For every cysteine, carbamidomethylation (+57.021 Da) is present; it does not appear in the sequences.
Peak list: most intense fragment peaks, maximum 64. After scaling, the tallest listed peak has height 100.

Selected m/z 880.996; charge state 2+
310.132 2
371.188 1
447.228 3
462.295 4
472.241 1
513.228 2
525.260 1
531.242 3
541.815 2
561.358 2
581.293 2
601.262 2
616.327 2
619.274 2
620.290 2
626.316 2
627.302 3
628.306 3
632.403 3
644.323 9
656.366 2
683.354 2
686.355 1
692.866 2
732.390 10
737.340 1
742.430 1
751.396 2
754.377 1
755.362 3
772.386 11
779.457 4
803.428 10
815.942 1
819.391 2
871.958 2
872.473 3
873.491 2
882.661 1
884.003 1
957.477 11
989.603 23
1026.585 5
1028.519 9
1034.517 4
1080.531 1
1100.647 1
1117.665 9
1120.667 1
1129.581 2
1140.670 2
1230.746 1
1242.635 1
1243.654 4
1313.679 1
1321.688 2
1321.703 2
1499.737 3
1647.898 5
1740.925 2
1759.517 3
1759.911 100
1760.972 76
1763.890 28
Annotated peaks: y3 (462.295), y4 (561.358), y5 (632.403), y6 (779.457), y8 (989.603), y9 (1117.665), y10 (1230.746), y14 (1647.898), b5 (531.242), b6 (644.323), b7 (772.386), b10 (1129.581), y9-NH3 (1100.647), y14-NH3 2+ (815.942), b5-H2O (513.228), b6-H2O (626.316), b6-NH3 (627.302), b7-H2O (754.377), b7-NH3 (755.362), a6 (616.327), parent-NH3 2+ (872.473), parent (1760.972)
Peptide call: LSESNIQPIFAVTK(+86.04)K
Certainty: good, 85%
PTMs: hydroxyisobutyrylation on K14 | Formula: C80H133N19O25 | Monoisotopic mass: 1759.9720 Da | Cleavages seen: 8 of 14 | Measured neutral mass: 1759.977 Da

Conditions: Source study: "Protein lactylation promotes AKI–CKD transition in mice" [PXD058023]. Sample species: Mus musculus. Conditions of this sample: material: kidney. Proteolysis: trypsin. Mass spectrometer: timsTOF Pro. The peak lists were processed by MaxQuant, which moves fragments of known charge to their 1+ m/z.